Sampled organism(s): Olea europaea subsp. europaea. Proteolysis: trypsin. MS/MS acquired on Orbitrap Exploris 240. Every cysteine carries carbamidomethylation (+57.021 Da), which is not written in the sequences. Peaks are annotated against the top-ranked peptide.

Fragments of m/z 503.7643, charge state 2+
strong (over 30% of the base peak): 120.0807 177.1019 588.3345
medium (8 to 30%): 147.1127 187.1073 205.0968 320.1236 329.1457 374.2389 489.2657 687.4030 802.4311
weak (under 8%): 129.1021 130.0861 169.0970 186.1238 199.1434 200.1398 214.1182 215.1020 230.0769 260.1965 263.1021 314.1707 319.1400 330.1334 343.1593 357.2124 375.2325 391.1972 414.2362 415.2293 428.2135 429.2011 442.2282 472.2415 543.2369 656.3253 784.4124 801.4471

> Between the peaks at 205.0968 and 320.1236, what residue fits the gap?
The match is aspartate (D): gap 115.0268, residue mass 115.0269.

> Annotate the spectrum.
- 120.0807: Imm-F
- 129.1021: y1-H2O
- 130.0861: y1-NH3
- 147.1127: y1
- 177.1019: a2
- 187.1073: internal DV-CO
- 199.1434: internal VV
- 205.0968: b2
- 215.1020: internal DV
- 230.0769: internal DN
- 260.1965: y2
- 263.1021: internal FD
- 314.1707: internal DVV
- 320.1236: b3
- 329.1457: internal VDN
- 343.1593: internal DNI
- 357.2124: y3-NH3
- 374.2389: y3
- 428.2135: internal VVDN
- 442.2282: internal VDNI
- 472.2415: y4-NH3
- 489.2657: y4
- 588.3345: y5
- 687.4030: y6
- 784.4124: y7-H2O
- 802.4311: y7

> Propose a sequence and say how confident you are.
GFDVVDNIK
Probability: 0.99
Competing matches: none found

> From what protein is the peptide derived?
Peroxidase (OLEA9_A077409, A0A8S0VKP1), residues 98 to 106 (not unique: other genes encoding it, 1).